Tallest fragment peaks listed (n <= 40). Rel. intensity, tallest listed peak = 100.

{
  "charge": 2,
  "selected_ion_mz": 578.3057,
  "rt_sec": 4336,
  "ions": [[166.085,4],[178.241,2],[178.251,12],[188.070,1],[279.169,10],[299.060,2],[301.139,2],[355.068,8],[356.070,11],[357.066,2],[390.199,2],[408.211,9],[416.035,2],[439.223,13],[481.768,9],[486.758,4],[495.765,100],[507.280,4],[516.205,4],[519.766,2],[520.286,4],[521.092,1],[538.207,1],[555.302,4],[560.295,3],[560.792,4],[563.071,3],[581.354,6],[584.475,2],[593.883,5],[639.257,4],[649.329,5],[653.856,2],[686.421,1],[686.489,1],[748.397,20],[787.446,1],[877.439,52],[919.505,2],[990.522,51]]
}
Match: RTYVEVELF, probability 99%
Modifications: none
Monoisotopic mass: 1154.5972 Da
Precursor error: -0.3 ppm
Matched intensity: 74%
Cleavages seen: 5 of 8
Neutral mass: 1154.597 Da
Stretches of unproven order: R1-V4
Peaks accounted for:
* 166.085 = y1
* 279.169 = y2
* 390.199 = y3-H2O
* 408.211 = y3
* 439.223 = b7++
* 486.758 = b8-H2O++
* 495.765 = b8++
* 507.280 = y4
* 520.286 = b4
* 649.329 = b5
* 748.397 = b6
* 877.439 = b7
* 990.522 = b8

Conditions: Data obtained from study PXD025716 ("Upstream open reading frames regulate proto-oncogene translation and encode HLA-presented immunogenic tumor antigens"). The sample was taken from Homo sapiens. Sample details: material: CD34-enriched hematopoietic progenitor cells from mobilized blood; clinical group: benign (no hematological malignancy); extract: HLA class I peptides (W6/32 immunoaffinity); method: nano-LC-MS/MS, Orbitrap Fusion Lumos, CID, positive. Enzyme: none (no digestion step). Peptides were fragmented with CID.